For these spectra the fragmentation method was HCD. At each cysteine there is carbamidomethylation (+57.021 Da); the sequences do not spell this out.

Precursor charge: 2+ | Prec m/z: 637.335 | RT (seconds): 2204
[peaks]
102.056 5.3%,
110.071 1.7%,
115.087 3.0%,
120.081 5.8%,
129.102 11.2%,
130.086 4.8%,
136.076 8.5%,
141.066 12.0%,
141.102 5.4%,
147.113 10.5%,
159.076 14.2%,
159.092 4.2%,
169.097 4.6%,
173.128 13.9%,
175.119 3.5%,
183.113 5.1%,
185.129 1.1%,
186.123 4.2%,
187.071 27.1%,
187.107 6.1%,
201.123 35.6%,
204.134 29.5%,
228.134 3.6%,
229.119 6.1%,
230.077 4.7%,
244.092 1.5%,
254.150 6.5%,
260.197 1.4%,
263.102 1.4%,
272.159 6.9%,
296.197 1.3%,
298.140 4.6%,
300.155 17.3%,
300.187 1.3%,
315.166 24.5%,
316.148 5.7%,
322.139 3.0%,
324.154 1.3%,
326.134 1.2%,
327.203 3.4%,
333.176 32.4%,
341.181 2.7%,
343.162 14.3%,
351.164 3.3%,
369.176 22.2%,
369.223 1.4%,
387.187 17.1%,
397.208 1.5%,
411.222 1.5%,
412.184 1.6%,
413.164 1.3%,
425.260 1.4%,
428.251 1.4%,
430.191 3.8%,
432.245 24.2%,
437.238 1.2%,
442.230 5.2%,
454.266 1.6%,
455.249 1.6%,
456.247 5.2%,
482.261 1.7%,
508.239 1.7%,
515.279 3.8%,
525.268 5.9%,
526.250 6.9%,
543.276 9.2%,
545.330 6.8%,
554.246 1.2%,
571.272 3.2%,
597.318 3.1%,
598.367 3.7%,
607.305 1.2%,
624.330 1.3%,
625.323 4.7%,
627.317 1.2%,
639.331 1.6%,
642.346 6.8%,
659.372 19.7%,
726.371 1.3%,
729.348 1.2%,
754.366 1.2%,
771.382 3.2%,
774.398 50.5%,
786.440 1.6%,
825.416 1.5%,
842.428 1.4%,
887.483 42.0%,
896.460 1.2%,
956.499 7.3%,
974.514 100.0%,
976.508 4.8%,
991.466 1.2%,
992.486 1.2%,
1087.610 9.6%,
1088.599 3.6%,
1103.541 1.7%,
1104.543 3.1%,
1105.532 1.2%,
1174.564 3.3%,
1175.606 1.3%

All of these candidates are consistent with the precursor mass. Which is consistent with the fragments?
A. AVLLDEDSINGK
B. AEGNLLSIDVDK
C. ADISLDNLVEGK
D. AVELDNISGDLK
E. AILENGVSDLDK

Option C. Ion matches (b and y): 4 for A, 1 for B, 14 for C, 7 for D and 2 for E.

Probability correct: 99%
Peak identities: 102.056 is E immonium | 129.102 is y1-H2O | 130.086 is y1-NH3 | 147.113 is y1 | 159.076 is a2 | 173.128 is internal IS-CO | 183.113 is internal IS-H2O | 186.123 is y2-H2O | 187.071 is b2 | 187.107 is y2-NH3 | 201.123 is internal IS | 204.134 is y2 | 228.134 is internal NL | 229.119 is internal DI | 230.077 is internal DN | 272.159 is a3 | 300.155 is b3 | 315.166 is y3-H2O | 316.148 is y3-NH3 | 327.203 is internal NLV | 333.176 is y3 | 343.162 is internal LDN | 369.176 is b4-H2O | 387.187 is b4 | 430.191 is internal SLDN | 432.245 is y4 | 442.230 is internal DNLV | 456.247 is internal LDNL | 482.261 is b5-H2O | 545.330 is y5 | 642.346 is y6-NH3 | 659.372 is y6 | 729.348 is b7 | 774.398 is y7 | 842.428 is b8 | 887.483 is y8 | 956.499 is y9-H2O | 974.514 is y9